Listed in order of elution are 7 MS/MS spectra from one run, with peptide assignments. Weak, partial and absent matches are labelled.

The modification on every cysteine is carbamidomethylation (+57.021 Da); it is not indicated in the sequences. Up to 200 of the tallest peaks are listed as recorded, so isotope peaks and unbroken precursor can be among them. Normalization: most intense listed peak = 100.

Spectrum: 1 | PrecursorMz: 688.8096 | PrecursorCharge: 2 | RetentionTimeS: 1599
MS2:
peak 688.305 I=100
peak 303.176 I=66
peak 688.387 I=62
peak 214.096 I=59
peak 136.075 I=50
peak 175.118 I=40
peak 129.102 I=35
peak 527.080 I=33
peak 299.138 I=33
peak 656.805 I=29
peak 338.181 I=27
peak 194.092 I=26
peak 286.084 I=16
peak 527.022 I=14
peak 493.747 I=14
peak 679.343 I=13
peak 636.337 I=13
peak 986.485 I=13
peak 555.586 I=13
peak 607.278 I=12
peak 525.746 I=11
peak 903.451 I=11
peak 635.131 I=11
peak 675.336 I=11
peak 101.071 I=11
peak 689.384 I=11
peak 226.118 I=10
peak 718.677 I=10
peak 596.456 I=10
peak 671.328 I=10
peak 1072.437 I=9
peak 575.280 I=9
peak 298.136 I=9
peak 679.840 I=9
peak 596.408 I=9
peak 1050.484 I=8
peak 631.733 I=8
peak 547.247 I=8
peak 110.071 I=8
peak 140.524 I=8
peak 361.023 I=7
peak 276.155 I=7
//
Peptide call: YYM[Oxidation]DLKEN[Deamidated]QR, probability 95%
PTMs: oxidation on M3 and deamidation on N8
Precursor mass error: -2.3 ppm
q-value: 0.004
Fragment matches: 101.071 -> imm Q; 136.075 -> imm Y; 175.118 -> y1; 299.138 -> a2; 303.176 -> y2; 493.747 -> y8-CH4SO 2+; 525.746 -> y8 2+; 547.247 -> y4; 575.280 -> y9-CH4SO 2+; 607.278 -> y9 2+; 656.805 -> parent-CH4SO 2+; 675.336 -> y5; 903.451 -> y7; 986.485 -> y8-CH4SO; 1050.484 -> y8

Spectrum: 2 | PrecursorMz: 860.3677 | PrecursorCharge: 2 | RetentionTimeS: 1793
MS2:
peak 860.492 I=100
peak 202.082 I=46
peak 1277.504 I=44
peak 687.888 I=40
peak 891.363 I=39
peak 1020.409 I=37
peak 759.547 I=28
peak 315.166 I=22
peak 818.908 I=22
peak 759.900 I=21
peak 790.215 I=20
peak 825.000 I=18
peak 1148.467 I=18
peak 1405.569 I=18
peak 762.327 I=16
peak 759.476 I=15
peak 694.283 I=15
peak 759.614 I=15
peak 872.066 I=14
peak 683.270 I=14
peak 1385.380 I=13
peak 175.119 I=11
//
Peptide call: NSLQEQQ[Deamidated]EEEEEAR, probability 98%
PTMs: deamidation on Q7
Precursor mass error: -1.3 ppm
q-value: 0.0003
Fragment matches: 175.119 -> y1; 202.082 -> b2; 315.166 -> b3; 694.283 -> y11-H2O 2+; 762.327 -> y6; 891.363 -> y7; 1020.409 -> y8; 1148.467 -> y9; 1277.504 -> y10; 1405.569 -> y11

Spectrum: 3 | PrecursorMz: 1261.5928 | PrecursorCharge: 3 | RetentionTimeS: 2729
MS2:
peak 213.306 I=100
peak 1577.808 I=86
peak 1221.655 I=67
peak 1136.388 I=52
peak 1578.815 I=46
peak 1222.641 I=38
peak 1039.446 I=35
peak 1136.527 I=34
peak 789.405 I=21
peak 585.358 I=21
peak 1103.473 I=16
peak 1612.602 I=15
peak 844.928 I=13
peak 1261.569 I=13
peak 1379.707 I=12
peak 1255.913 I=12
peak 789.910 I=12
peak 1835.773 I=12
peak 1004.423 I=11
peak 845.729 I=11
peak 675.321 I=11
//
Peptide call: NRN[Deamidated]AAFGQSGGANSDSNSVGNAQPTSAPSVESHPVLEK, probability 25%; else N[Deamidated]RNAAFGQSGGANSDSNSVGNAQPTSAPSVESHPVLEK, probability 25%
Fragment matches for the leading candidate: 585.358 -> y5; 675.321 -> b6; 789.405 -> y15 2+; 789.910 -> y15 2+ iso1; 844.928 -> y16-NH3 2+; 1039.446 -> b22 2+; 1103.473 -> b23 2+; 1221.655 -> y11; 1255.913 -> parent-NH3 3+; 1379.707 -> y13; 1577.808 -> y15; 1578.815 -> y15 iso1; 1835.773 -> b19

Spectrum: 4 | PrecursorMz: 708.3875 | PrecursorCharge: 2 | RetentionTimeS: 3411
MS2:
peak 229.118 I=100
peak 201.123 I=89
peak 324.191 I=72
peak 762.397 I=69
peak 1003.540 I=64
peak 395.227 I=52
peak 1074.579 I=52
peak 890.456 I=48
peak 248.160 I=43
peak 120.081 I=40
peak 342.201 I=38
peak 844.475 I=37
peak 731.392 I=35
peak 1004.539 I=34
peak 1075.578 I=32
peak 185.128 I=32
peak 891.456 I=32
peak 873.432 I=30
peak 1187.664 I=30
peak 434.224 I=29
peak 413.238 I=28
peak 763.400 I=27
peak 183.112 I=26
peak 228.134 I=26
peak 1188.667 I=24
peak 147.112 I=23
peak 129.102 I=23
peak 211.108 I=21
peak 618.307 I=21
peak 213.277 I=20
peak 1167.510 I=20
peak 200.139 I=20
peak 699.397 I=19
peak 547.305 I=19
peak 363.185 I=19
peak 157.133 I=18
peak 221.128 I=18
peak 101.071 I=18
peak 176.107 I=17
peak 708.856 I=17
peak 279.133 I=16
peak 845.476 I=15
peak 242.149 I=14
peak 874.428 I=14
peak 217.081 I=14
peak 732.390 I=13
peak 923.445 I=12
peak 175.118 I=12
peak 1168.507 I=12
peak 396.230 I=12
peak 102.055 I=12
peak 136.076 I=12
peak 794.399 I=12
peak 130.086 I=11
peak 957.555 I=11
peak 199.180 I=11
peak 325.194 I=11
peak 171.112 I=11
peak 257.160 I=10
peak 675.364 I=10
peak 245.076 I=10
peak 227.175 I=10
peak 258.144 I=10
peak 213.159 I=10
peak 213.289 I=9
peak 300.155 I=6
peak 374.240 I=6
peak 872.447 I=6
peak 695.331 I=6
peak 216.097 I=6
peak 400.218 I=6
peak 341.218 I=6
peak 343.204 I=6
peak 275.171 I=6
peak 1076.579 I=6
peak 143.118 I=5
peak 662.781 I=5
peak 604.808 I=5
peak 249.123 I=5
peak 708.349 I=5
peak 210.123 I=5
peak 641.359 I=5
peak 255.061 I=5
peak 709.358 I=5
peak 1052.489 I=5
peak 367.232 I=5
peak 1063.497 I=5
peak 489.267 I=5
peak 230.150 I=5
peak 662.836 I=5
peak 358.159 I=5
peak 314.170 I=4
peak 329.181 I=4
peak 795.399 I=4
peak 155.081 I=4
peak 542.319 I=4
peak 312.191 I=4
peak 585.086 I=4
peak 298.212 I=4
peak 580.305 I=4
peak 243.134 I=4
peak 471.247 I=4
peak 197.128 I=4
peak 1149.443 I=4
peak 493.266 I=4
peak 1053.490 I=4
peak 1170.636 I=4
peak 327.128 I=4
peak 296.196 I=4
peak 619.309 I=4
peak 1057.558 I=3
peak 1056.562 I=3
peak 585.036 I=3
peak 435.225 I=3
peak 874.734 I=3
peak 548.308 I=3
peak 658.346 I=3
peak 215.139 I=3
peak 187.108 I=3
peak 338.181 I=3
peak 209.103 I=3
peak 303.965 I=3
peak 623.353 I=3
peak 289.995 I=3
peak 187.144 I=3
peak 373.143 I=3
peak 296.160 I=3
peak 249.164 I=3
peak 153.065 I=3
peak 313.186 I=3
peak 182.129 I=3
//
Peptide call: Q[Deamidated]VLALQSQLADTK, probability 99%
PTMs: deamidation on Q1
Precursor mass error: -4.5 ppm
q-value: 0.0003
Fragment matches: 101.071 -> imm Q; 102.055 -> a1; 129.102 -> y1-H2O; 130.086 -> y1-NH3; 147.112 -> y1; 157.133 -> int LA-CO; 185.128 -> int LA; 201.123 -> a2; 211.108 -> b2-H2O; 213.159 -> int VL; 216.097 -> int QS; 217.081 -> int DT; 229.118 -> b2; 230.150 -> y2-H2O; 242.149 -> int LQ; 248.160 -> y2; 249.164 -> y2 iso1; 298.212 -> int LAL; 300.155 -> int LAD; 313.186 -> int ALQ; 324.191 -> b3-H2O; 325.194 -> b3-H2O iso1; 329.181 -> y6-H2O 2+; 342.201 -> b3; 343.204 -> b3 iso1; 363.185 -> y3; 395.227 -> b4-H2O; 396.230 -> b4-H2O iso1; 400.218 -> int ALQS; 413.238 -> b4; 434.224 -> y4; 435.225 -> y4 iso1; 493.266 -> y9-H2O 2+; 547.305 -> y5; 548.308 -> y5 iso1; 675.364 -> y6; 762.397 -> y7; 763.400 -> y7 iso1; 872.447 -> y8-H2O; 873.432 -> y8-NH3; 874.428 -> y8-NH3 iso1; 890.456 -> y8; 891.456 -> y8 iso1; 1003.540 -> y9; 1004.539 -> y9 iso1; 1056.562 -> y10-H2O; 1057.558 -> y10-NH3; 1074.579 -> y10; 1075.578 -> y10 iso1; 1076.579 -> y10 iso2; 1170.636 -> y11-NH3; 1187.664 -> y11; 1188.667 -> y11 iso1

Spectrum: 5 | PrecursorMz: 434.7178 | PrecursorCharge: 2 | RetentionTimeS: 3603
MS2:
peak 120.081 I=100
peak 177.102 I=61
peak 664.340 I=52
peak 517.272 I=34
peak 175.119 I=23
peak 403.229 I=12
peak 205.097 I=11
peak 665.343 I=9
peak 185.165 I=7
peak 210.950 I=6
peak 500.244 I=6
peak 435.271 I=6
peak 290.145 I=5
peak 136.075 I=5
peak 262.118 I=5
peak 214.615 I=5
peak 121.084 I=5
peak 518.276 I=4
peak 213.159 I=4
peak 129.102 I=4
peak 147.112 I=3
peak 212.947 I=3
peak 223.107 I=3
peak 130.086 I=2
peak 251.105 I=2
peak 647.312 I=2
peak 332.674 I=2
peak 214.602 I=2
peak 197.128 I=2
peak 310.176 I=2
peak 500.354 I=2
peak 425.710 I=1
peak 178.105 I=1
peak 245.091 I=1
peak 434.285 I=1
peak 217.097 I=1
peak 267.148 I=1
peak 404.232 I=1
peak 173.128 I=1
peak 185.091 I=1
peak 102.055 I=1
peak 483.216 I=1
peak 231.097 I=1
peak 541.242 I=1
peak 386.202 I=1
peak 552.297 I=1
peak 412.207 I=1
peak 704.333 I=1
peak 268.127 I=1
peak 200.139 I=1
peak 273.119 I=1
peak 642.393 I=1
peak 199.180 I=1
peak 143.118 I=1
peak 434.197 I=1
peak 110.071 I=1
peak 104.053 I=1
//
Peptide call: GFFNLN[Deamidated]R, probability 99%
PTMs: deamidation on N6
Precursor mass error: -3.3 ppm
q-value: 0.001
Fragment matches: 120.081 -> imm F; 121.084 -> imm F iso1; 175.119 -> y1; 177.102 -> a2; 178.105 -> a2 iso1; 205.097 -> b2; 262.118 -> int FN; 273.119 -> y2-NH3; 290.145 -> y2; 332.674 -> y5 2+; 386.202 -> y3-NH3; 403.229 -> y3; 404.232 -> y3 iso1; 425.710 -> parent-H2O 2+; 500.244 -> y4-NH3; 517.272 -> y4; 518.276 -> y4 iso1; 647.312 -> y5-NH3; 664.340 -> y5; 665.343 -> y5 iso1

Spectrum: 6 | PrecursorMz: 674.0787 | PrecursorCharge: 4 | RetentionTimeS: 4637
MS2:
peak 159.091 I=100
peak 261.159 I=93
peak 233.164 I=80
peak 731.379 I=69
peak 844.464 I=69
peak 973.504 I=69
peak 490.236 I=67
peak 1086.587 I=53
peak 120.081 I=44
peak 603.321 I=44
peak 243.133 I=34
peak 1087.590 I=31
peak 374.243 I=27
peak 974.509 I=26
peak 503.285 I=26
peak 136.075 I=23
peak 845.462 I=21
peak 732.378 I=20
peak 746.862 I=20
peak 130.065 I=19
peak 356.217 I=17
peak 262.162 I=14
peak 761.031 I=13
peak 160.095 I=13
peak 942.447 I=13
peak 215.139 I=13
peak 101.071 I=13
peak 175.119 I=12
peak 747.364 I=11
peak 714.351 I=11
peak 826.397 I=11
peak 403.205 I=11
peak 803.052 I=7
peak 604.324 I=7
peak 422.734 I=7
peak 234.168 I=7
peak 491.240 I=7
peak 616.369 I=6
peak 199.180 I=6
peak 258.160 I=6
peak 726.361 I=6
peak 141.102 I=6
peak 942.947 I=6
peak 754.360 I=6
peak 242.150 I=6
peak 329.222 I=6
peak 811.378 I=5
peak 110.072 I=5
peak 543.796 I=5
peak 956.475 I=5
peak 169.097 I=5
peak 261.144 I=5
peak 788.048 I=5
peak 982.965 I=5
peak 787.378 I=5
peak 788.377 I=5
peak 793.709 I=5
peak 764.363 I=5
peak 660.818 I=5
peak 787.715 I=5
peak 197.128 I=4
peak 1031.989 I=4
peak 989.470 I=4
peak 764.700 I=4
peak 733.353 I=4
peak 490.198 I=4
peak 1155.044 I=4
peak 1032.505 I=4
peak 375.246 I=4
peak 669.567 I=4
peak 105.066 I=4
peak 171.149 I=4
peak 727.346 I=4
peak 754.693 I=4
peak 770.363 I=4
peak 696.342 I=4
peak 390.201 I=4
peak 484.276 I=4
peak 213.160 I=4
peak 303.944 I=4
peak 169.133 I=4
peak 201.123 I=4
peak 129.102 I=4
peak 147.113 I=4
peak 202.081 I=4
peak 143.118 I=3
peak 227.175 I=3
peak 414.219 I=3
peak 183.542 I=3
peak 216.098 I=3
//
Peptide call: SEADSDKN[Deamidated]STISELRSQLQISNNR, probability 60%; else SEADSDKNSTISELRSQ[Deamidated]LQISNNR, probability 15%; else SEADSDKNSTISELR[Deamidated]SQLQISNNR, probability 10%
Fragment matches for the leading candidate: 101.071 -> imm Q; 175.119 -> y1; 403.205 -> y3; 414.219 -> y7-NH3 2+; 422.734 -> y7 2+; 490.236 -> y4; 491.240 -> y4 iso1; 603.321 -> y5; 604.324 -> y5 iso1; 714.351 -> y6-NH3; 731.379 -> y6; 732.378 -> y6 iso1; 764.363 -> b21 3+; 764.700 -> b21 3+ iso1; 844.464 -> y7; 845.462 -> y7 iso1

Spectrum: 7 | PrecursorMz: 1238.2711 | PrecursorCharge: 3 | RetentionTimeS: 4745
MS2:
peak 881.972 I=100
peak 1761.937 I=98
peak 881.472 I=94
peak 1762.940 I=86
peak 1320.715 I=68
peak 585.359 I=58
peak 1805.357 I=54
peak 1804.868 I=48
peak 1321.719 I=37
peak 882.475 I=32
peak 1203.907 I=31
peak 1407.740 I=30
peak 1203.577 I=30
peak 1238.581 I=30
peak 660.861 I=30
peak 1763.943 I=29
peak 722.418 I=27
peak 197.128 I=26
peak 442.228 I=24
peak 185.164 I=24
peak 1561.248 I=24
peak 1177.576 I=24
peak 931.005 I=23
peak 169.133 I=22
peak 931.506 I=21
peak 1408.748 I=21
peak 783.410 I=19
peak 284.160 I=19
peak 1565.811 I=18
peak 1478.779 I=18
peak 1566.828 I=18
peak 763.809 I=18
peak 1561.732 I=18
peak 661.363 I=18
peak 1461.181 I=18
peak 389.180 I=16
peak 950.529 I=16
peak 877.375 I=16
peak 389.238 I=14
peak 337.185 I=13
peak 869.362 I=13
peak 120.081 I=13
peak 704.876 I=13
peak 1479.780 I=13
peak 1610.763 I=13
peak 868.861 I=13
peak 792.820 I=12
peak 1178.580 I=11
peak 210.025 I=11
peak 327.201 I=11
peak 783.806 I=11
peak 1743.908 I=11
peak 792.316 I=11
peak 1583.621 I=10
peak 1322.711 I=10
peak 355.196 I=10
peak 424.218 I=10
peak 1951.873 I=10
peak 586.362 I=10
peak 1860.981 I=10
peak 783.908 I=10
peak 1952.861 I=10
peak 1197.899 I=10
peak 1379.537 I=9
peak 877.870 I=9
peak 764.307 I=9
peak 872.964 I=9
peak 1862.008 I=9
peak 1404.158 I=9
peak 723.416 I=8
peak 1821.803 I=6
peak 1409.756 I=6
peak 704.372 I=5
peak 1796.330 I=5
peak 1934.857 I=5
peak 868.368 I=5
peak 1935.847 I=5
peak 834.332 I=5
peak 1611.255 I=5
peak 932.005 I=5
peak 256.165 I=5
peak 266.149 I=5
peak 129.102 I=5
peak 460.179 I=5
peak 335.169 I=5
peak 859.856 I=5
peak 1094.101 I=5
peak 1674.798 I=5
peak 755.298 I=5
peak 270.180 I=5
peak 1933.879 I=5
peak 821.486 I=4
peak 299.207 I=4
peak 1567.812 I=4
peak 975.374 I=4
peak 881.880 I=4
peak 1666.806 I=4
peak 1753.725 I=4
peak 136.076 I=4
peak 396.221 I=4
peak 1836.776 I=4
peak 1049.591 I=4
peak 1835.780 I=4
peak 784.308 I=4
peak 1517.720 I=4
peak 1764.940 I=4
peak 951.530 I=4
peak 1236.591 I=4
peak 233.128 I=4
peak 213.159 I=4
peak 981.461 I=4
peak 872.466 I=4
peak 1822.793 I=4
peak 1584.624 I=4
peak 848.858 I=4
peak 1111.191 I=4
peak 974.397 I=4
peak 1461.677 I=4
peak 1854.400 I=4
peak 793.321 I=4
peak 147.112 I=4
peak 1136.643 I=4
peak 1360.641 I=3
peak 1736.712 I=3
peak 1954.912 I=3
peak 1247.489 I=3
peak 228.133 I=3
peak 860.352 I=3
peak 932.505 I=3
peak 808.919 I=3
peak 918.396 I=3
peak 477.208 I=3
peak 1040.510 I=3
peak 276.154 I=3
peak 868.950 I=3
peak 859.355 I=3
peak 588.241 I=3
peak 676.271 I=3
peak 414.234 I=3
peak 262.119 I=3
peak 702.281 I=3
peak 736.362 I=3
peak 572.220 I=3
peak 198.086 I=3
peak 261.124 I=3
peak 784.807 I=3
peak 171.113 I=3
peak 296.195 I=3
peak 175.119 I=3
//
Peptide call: GTGFNQNN[Deamidated]GTGSENFGLGVVPVSASPSSVEVHPVLEK, probability 80%; else GTGFNQN[Deamidated]NGTGSENFGLGVVPVSASPSSVEVHPVLEK, probability 10%
Fragment matches for the leading candidate: 120.081 -> imm F; 129.102 -> y1-H2O; 147.112 -> y1; 169.133 -> int VP-CO; 171.113 -> int GL; 185.164 -> int VL-CO; 197.128 -> int VP; 198.086 -> b3-H2O; 213.159 -> int VL; 228.133 -> int GLG; 256.165 -> int GVV; 262.119 -> int FN; 266.149 -> int PVS-H2O; 270.180 -> int LGV; 276.154 -> y2; 284.160 -> int PVS; 296.195 -> int VVP; 327.201 -> int GLGV; 355.196 -> int PVSA; 389.238 -> y3; 442.228 -> int PVSAS; 460.179 -> b5-NH3; 477.208 -> b5; 585.359 -> y5; 586.362 -> y5 iso1; 588.241 -> b6-NH3; 660.861 -> y12 2+; 661.363 -> y12 2+ iso1; 702.281 -> b7-NH3; 704.372 -> y13 2+; 722.418 -> y6; 723.416 -> y6 iso1; 783.410 -> y15 2+; 783.908 -> y15 2+ iso1; 821.486 -> y7; 834.332 -> b8; 872.466 -> y17-H2O 2+; 872.964 -> y17-NH3 2+; 881.472 -> y17 2+; 881.972 -> y17 2+ iso1; 882.475 -> y17 2+ iso2; 931.005 -> y18 2+; 931.506 -> y18 2+ iso1; 932.005 -> y18 2+ iso2; 932.505 -> y18 2+ iso3; 950.529 -> y8; 951.530 -> y8 iso1; 974.397 -> b10-H2O; 975.374 -> b10-NH3; 1049.591 -> y9; 1094.101 -> y22 2+; 1247.489 -> b13-H2O; 1320.715 -> y12; 1321.719 -> y12 iso1; 1379.537 -> b14; 1407.740 -> y13; 1408.748 -> y13 iso1; 1409.756 -> y13 iso2; 1478.779 -> y14; 1479.780 -> y14 iso1; 1565.811 -> y15; 1583.621 -> b16; 1584.624 -> b16 iso1; 1666.806 -> y33-H2O 2+; 1736.712 -> b18-NH3; 1743.908 -> y17-H2O; 1753.725 -> b18; 1761.937 -> y17; 1762.940 -> y17 iso1; 1763.943 -> y17 iso2; 1764.940 -> y17 iso3; 1835.780 -> b19-NH3; 1836.776 -> b19-NH3 iso1; 1860.981 -> y18; 1933.879 -> b20-H2O; 1934.857 -> b20-NH3; 1935.847 -> b20-NH3 iso1; 1951.873 -> b20; 1952.861 -> b20 iso1

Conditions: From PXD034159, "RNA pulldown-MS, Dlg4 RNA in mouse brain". Sample: Mus musculus. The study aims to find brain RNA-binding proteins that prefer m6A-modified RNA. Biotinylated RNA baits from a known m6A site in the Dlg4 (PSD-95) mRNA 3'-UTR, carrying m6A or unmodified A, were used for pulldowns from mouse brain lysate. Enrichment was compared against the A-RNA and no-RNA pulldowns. Conditions of this sample: material: brain lysate; extract: RNA pulldown eluate (biotin elution). The peptides result from digestion with trypsin. Instrument = Q Exactive HF.